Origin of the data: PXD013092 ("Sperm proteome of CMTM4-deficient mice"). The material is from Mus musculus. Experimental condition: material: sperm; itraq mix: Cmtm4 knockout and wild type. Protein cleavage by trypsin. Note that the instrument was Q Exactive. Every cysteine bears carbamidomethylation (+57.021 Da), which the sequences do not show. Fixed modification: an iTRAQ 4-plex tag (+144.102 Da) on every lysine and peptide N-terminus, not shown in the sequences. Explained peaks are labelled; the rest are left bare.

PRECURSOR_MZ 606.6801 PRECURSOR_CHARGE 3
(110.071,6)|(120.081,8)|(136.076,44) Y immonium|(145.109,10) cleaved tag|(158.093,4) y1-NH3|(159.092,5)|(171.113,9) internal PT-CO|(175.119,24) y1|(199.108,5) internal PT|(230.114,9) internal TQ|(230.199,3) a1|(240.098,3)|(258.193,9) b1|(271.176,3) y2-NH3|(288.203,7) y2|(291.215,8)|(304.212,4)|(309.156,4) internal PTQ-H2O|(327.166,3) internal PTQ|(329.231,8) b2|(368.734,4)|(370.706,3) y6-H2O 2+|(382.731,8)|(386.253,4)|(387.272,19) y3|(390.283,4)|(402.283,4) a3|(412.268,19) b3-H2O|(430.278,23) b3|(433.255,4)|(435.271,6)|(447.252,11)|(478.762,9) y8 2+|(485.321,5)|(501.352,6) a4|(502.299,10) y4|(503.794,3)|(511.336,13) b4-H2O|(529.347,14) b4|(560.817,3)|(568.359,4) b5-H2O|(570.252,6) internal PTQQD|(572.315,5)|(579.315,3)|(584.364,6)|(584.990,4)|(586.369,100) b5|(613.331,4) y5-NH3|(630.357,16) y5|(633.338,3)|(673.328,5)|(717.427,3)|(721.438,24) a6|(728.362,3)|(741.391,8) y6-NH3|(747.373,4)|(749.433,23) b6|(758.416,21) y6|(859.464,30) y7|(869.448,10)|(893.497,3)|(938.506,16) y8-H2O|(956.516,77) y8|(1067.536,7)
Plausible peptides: {"IATVGYLPTQQDVLR": "99%"}
Calculated mass: 1817.0169 Da
Explained intensity: 81%
Bond coverage: 14 of 14
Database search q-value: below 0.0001
Protein: Guanine nucleotide-binding protein subunit alpha-11 (Gna11, P21278)
Location: 167-181
Protein's organism: Mus musculus
Order taken from the database: none